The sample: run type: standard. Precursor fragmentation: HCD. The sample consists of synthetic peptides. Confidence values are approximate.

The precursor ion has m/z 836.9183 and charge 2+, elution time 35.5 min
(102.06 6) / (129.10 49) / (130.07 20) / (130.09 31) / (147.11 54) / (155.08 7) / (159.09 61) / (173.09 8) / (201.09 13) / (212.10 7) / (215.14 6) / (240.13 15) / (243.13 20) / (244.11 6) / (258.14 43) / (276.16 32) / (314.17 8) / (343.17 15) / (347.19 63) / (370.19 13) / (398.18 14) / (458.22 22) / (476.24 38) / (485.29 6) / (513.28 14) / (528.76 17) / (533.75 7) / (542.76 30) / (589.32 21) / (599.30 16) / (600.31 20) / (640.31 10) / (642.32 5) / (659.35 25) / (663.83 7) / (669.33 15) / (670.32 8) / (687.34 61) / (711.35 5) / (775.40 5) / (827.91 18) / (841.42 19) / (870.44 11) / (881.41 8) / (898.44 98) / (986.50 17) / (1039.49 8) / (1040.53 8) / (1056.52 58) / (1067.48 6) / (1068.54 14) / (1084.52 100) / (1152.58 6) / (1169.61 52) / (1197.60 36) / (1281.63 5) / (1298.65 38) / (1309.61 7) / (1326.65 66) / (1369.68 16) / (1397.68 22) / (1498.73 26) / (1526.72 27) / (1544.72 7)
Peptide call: RGEGLSSPGGWLEAEK, secure, 99%
Modified residues: none
Elemental formula: C72H113N21O25
Theoretical neutral mass: 1671.8216 Da
Explained intensity: 90%
Bond coverage: 11 of 15
Measured neutral mass: 1671.822 Da
Residues whose order the peaks leave open: R1-E3, G4-L5, P8-G9
Peaks accounted for: 102.06 Imm-E, 129.10 y1-H2O, 130.09 y1-NH3, 147.11 y1, 155.08 internal PG, 159.09 Imm-W, 173.09 internal EA-CO, 201.09 internal EA, 212.10 internal PGG, 215.14 internal LE-CO, 243.13 internal LE, 244.11 internal GW, 258.14 y2-H2O, 276.16 y2, 314.17 internal LEA, 343.17 b3, 347.19 y3, 398.18 internal PGGW, 458.22 y4-H2O, 476.24 y4, 485.29 a5, 513.28 b5, 533.75 b11-H2O++, 542.76 b11++, 589.32 y5, 599.30 b12++, 600.31 b6, 640.31 internal PGGWLE, 659.35 a7, 669.33 b7-H2O, 687.34 b7, 775.40 y6, 827.91 precursor-H2O++, 841.42 b9, 881.41 b10-NH3, 898.44 b10, 986.50 y9, 1056.52 a11, 1067.48 b11-NH3, 1084.52 b11, 1169.61 a12, 1197.60 b12, 1298.65 a13, 1309.61 b13-NH3, 1326.65 b13, 1369.68 a14, 1397.68 b14, 1498.73 y15-H2O, 1526.72 b15